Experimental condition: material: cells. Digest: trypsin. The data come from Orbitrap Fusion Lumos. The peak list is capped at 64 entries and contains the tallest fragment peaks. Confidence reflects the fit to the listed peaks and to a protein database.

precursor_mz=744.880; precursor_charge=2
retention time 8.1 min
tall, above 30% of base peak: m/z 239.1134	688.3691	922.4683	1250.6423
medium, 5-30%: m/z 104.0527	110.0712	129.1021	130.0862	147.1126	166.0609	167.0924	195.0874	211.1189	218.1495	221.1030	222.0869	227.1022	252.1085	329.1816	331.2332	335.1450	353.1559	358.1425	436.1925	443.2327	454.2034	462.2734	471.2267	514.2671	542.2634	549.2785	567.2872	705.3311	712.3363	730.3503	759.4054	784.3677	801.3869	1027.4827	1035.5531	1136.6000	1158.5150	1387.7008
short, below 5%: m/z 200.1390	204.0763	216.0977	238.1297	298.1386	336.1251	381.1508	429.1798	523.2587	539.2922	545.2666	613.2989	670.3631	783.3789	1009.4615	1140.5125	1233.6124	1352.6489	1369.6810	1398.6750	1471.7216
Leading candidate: THNTLYAPEMLAK
Certainty: high, 99%
Runners-up: -
Molecular formula: C66H105N17O20S
Monoisotopic mass: 1487.7442 Da
Bonds covered: 11 of 12
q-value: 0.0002
Peaks accounted for: M immonium = 104.0527, H immonium = 110.0712, y1-18 = 129.1021, y1-17 = 130.0862, y1 = 147.1126, y2-18 = 200.1390, a2 = 211.1189, internal-NT = 216.0977, y2 = 218.1495, b2-18 = 221.1030, internal-PE = 227.1022, b2 = 239.1134, internal-HN = 252.1085, internal-APE = 298.1386, internal-NTL = 329.1816, y3 = 331.2332, b3-18 = 335.1450, b3 = 353.1559, internal-PEM = 358.1425, internal-APEM = 429.1798, b4-18 = 436.1925, b4 = 454.2034, y4 = 462.2734, internal-PEML = 471.2267, a5 = 539.2922, internal-PEMLA = 542.2634, b5-18 = 549.2785, b5 = 567.2872, y6-18 = 670.3631, y6 = 688.3691, b6-18 = 712.3363, b6 = 730.3503, y7 = 759.4054, b7-18 = 783.3789, b7-17 = 784.3677, b7 = 801.3869, y8 = 922.4683, b9 = 1027.4827, y9 = 1035.5531, y10 = 1136.6000, b10-18 = 1140.5125, b10 = 1158.5150, y11-17 = 1233.6124, y11 = 1250.6423, y12-18 = 1369.6810, y12 = 1387.7008